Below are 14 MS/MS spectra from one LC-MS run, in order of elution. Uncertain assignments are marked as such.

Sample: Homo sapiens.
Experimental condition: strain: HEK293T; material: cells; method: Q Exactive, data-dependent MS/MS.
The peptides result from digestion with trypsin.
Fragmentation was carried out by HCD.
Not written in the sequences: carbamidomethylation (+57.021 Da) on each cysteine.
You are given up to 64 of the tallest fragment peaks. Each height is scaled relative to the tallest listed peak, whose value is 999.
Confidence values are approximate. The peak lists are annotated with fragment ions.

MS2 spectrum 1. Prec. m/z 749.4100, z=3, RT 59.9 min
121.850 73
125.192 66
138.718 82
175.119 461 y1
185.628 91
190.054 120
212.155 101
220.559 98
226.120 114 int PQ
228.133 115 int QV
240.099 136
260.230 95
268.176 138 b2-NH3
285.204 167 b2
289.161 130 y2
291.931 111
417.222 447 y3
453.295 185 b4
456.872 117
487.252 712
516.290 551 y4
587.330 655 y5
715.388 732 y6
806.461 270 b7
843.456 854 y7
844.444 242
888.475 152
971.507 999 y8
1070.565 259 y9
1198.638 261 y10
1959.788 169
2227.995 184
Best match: KRPAPQQIQ(deam)QVQQQAVQNR [more likely than not]; else KRPAPQQIQQ(deam)VQQQAVQNR [less likely]; else KRPAPQQIQQVQQQAVQNR selected as M+1 [less likely]
Protein's organism: Homo sapiens
Measured neutral mass: 2245.208 Da

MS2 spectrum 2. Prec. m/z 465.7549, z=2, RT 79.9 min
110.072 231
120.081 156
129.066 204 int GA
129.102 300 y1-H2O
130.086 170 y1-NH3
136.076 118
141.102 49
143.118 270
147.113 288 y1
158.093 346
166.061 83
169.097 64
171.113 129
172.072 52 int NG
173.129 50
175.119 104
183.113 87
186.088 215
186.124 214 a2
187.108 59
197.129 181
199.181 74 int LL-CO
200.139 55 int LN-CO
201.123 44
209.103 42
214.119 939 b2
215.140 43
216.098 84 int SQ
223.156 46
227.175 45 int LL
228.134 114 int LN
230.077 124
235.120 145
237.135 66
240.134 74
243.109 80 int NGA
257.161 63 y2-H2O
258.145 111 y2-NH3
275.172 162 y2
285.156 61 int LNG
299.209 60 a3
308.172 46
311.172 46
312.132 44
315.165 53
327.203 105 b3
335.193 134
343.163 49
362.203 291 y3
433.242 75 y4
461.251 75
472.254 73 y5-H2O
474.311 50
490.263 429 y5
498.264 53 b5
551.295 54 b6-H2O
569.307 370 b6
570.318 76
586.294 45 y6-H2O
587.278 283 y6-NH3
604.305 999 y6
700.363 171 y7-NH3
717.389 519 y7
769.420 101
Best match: (carb)-GLLNGASQK [almost certain]
Elemental formula: C38H67N13O14
Monoisotopic mass: 929.4930 Da
Error: +2.4 ppm
Protein's organism: Homo sapiens
Measured neutral mass: 929.495 Da
Residues the ladder does not order: G1-L2

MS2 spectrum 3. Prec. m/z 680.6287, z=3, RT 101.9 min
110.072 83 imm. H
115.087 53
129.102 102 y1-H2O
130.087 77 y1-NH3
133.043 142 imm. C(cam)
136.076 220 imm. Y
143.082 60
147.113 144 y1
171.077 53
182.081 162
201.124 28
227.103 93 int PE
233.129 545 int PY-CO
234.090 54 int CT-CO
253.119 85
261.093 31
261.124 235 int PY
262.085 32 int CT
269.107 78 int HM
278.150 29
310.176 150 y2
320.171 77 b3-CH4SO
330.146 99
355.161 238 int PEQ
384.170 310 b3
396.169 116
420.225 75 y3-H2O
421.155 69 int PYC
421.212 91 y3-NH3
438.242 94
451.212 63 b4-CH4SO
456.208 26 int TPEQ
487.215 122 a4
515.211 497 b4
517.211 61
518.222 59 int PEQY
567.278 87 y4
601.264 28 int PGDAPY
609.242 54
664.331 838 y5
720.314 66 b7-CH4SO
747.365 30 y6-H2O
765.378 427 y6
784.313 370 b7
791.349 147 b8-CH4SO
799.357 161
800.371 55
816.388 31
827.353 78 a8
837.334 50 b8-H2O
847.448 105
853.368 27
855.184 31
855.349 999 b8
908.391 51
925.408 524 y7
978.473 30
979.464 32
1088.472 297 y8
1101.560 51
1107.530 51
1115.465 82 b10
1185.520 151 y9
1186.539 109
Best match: M(ox)VHMPGDAPYCTPEQYK [highly likely]; else MVHM(ox)PGDAPYCTPEQYK [less likely]
Positional isomers that this scan does not fully resolve.
Elemental formula: C88H130N22O28S3
Monoisotopic mass: 2038.8587 Da
Error: +2.7 ppm
Protein's organism: Homo sapiens
Measured neutral mass: 2038.864 Da
Residues the ladder does not order: M1-H3, P5-D7, E14-Q15

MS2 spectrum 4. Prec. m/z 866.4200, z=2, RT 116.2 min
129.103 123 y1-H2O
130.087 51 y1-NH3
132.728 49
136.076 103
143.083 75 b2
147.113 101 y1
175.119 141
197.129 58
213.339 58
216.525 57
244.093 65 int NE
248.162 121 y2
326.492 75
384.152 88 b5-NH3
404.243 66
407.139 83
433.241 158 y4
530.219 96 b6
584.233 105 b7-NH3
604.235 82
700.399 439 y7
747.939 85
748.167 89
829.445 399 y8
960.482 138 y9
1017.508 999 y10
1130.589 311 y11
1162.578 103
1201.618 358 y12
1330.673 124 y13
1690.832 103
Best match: AASGNEALGMEGPLGQTK selected as M+1 [more likely than not]; else AASGN(deam)EALGMEGPLGQTK [less likely]
Deamidation and a 13C precursor both add about 1 Da.
Protein's organism: Homo sapiens
Measured neutral mass: 1730.825 Da (M+1 peak)

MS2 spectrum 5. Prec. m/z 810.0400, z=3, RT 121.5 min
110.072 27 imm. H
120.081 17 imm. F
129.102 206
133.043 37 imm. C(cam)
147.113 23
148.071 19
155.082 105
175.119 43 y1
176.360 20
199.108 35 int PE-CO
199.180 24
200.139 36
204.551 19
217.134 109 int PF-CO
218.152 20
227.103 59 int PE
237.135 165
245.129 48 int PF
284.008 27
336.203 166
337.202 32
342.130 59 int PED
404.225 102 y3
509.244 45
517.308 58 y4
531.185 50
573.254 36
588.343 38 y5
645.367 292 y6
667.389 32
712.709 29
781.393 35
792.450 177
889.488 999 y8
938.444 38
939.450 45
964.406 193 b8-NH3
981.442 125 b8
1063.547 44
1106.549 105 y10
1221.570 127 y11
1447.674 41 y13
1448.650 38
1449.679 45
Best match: (carb)-KSEAQHEQPEDGCPFGALTQR [almost certain]
Elemental formula: C100H154N32O37S
Monoisotopic mass: 2427.0873 Da
Error: +4.5 ppm
Protein's organism: Homo sapiens
Measured neutral mass: 2427.098 Da
Residues the ladder does not order: K1-Q8, P9-E10, G12-C13, P14-F15, T19-Q20

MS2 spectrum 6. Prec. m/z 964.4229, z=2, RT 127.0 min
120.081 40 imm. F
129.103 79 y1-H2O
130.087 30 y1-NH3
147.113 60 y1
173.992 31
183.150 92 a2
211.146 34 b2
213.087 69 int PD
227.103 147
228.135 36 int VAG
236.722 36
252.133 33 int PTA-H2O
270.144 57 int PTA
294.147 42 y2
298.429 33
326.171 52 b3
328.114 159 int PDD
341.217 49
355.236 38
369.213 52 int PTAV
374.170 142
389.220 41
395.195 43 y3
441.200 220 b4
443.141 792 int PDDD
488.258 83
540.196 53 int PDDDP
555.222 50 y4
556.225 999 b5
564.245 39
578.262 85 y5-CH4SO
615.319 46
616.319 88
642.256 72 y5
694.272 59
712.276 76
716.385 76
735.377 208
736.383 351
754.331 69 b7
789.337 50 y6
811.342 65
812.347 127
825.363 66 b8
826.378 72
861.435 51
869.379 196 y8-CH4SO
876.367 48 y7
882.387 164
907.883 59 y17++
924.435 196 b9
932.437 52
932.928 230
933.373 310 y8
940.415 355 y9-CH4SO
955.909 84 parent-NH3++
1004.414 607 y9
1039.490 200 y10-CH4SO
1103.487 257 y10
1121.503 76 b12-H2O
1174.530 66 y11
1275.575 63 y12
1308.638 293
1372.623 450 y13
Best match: LPDDDPTAVAGSFSCTM(ox)K [almost certain]
Elemental formula: C80H126N20O31S2
Monoisotopic mass: 1926.8339 Da
Error: -1.4 ppm
Protein's organism: Homo sapiens
Measured neutral mass: 1926.831 Da
Residues the ladder does not order: none

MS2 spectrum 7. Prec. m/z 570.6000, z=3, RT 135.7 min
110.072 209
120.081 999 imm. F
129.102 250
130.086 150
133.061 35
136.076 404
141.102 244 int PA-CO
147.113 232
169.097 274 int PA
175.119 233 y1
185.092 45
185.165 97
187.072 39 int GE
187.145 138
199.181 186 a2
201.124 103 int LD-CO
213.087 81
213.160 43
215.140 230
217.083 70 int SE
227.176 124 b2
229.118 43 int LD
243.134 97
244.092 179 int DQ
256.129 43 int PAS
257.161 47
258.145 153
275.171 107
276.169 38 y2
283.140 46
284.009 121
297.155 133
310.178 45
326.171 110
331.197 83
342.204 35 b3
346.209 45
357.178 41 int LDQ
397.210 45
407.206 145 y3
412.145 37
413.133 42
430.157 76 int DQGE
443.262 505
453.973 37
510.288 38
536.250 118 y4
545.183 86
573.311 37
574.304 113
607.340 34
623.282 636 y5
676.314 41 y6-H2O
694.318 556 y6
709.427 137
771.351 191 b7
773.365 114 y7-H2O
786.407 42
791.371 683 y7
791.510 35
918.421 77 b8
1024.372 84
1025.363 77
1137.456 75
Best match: ILDQGEDFPASEMTR selected as M+1 [highly likely]
Elemental formula: C72H113N19O27S
Monoisotopic mass: 1707.7774 Da
Protein's organism: Homo sapiens
Measured neutral mass: 1708.778 Da (M+1 peak)
Residues the ladder does not order: Q4-D7

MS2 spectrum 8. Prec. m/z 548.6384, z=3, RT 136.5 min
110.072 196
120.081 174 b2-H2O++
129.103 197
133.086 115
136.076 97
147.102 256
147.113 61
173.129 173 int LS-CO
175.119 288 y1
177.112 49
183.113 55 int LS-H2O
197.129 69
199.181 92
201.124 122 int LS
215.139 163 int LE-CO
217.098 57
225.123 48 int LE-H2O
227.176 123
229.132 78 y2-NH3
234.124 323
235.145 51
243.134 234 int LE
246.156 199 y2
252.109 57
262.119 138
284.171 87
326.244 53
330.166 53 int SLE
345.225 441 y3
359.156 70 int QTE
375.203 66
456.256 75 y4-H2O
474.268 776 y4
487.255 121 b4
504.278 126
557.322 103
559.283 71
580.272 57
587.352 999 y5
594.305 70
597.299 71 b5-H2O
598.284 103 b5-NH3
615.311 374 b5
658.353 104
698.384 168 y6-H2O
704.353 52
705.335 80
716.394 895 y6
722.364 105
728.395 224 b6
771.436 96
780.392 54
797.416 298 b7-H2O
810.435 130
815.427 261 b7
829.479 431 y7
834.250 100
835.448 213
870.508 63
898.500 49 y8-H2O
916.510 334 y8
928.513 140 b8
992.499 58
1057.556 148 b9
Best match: KQTEQLSLELEVAR [almost certain]
Elemental formula: C70H122N20O25
Monoisotopic mass: 1642.8890 Da
Error: +2.7 ppm
Protein's organism: Homo sapiens
Measured neutral mass: 1642.893 Da
Residues the ladder does not order: K1-E4
Likely also present: NFIQYFHK/2 at m/z 548.78, with y1 147.113, b2 262.119, y2 284.171, b3 375.203, y4 594.305, y5 722.364, y6 835.448

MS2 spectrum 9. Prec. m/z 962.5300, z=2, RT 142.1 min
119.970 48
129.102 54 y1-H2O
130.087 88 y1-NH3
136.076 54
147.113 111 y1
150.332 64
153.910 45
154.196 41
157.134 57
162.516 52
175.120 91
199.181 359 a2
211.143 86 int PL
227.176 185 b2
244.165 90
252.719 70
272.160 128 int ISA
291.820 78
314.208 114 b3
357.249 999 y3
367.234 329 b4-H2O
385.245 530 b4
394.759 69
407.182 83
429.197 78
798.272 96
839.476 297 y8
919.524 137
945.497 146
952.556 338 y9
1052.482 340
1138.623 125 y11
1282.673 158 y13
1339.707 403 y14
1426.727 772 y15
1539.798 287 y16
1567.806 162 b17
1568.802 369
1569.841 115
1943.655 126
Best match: IISALSGGSADLGGPRDPLK [almost certain]
Elemental formula: C83H142N24O28
Monoisotopic mass: 1923.0425 Da
Error: +1.5 ppm
Protein's organism: Homo sapiens
Measured neutral mass: 1923.045 Da
Residues the ladder does not order: G8-S9, A10-D11, G13-D17, P18-L19

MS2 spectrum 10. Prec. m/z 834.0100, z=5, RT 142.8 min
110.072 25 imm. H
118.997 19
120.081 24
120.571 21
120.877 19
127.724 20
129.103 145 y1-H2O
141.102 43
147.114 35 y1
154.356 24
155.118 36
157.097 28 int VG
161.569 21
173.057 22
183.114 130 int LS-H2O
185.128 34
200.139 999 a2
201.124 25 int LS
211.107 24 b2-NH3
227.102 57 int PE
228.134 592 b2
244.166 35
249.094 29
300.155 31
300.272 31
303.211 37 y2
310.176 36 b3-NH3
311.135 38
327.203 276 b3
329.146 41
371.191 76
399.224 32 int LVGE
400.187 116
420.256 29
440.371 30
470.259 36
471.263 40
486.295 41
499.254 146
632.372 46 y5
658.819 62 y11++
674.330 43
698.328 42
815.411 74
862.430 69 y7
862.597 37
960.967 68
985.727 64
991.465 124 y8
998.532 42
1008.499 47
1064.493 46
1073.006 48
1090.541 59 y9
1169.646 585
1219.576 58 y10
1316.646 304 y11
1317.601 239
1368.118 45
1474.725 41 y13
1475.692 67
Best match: NLVGETNEETSMRNPDRPTHLSLVSAPEVEDDSLERK selected as M+1 [highly likely]
Elemental formula: C172H282N52O66S
Monoisotopic mass: 4164.0029 Da
Protein's organism: Homo sapiens
Measured neutral mass: 4165.014 Da (M+1 peak)
Residues the ladder does not order: N1-L2, G4-V24, S25-A26, S33-E35

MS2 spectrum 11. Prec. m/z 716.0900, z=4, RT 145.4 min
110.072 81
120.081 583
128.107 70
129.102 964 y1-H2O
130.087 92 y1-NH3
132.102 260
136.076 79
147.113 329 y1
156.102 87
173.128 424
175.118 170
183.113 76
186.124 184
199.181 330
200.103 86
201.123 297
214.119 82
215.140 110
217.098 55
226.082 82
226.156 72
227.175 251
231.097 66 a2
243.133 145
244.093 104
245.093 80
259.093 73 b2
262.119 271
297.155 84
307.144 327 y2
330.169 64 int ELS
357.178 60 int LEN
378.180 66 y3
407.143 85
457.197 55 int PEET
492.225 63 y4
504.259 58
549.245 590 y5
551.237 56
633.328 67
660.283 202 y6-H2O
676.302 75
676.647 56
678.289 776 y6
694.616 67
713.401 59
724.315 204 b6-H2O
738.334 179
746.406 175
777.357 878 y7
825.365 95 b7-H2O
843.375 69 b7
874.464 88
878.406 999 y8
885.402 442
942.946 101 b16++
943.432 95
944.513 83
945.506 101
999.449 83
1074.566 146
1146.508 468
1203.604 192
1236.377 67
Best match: EEKPEETPKMELSLENVTVEGNACK [highly likely]
Elemental formula: C119H197N31O46S2
Monoisotopic mass: 2860.3470 Da
Error: -5.6 ppm
Protein's organism: Homo sapiens
Measured neutral mass: 2860.331 Da
Residues the ladder does not order: K3-T7, P8-N16

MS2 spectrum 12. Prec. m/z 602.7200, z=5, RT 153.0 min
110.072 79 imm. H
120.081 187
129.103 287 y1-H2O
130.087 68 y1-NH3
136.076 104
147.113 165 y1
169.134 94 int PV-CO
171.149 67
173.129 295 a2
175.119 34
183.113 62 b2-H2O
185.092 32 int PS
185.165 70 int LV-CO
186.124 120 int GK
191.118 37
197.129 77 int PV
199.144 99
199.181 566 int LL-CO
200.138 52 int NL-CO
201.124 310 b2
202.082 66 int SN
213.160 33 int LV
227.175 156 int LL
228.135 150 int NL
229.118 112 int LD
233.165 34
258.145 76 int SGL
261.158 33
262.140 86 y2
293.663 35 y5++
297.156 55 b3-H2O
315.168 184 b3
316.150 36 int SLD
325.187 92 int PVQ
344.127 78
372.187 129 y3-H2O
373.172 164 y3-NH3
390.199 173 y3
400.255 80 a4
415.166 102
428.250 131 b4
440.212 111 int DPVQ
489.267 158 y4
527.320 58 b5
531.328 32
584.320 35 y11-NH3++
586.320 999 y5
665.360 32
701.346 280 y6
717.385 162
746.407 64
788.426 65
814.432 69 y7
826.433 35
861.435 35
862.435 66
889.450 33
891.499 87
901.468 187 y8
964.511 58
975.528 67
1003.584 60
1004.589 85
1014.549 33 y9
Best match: LSNLVGKPSEN(deam)HPLHNSGLLSLDPVQDK [about even]; else LSNLVGKPSENHPLHN(deam)SGLLSLDPVQDK [about even]
Positional isomers that this scan does not fully resolve.
Protein's organism: Homo sapiens
Measured neutral mass: 3008.564 Da

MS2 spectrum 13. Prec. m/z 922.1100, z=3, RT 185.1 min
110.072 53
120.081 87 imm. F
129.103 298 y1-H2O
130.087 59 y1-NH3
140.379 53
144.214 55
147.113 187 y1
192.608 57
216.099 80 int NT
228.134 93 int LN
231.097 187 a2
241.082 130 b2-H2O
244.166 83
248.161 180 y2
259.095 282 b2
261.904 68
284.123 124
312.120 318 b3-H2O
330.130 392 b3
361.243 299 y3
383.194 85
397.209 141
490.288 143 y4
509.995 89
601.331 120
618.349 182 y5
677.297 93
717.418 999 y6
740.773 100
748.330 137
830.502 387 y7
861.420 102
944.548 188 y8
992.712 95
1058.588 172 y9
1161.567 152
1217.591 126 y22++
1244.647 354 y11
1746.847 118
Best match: EEALNNAFKGDDNTGENNIVQELTK selected as M+1 [highly likely]
Elemental formula: C115H183N33O46
Monoisotopic mass: 2762.2995 Da
Protein's organism: Homo sapiens
Measured neutral mass: 2763.308 Da (M+1 peak)
Residues the ladder does not order: L4-T14, G15-E16

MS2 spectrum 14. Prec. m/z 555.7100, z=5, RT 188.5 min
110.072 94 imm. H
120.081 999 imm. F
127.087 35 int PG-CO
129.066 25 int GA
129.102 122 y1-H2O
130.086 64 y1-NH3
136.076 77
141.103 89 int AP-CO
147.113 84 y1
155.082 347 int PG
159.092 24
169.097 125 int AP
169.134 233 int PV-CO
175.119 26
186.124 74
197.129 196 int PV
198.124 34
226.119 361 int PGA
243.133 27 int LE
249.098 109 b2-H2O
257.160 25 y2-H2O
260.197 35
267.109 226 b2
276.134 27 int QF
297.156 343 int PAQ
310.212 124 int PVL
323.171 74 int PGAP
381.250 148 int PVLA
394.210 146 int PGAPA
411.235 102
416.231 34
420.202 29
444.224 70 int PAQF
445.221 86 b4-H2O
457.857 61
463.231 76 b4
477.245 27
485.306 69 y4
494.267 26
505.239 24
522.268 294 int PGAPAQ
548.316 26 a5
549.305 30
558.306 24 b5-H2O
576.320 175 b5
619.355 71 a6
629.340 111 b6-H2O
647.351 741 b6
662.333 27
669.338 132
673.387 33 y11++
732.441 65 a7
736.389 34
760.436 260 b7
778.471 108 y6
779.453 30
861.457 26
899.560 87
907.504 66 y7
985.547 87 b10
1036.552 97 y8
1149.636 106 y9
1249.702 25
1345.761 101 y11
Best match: EHPVLALPGAPAQFPVLEEHRPLQK selected as M+1 [highly likely]
Elemental formula: C128H201N35O34
Monoisotopic mass: 2772.5075 Da
Protein's organism: Homo sapiens
Measured neutral mass: 2773.514 Da (M+1 peak)
Residues the ladder does not order: E1-H2, P3-V4, P8-A10, P11-F14, P15-V16, H20-R21, P22-Q24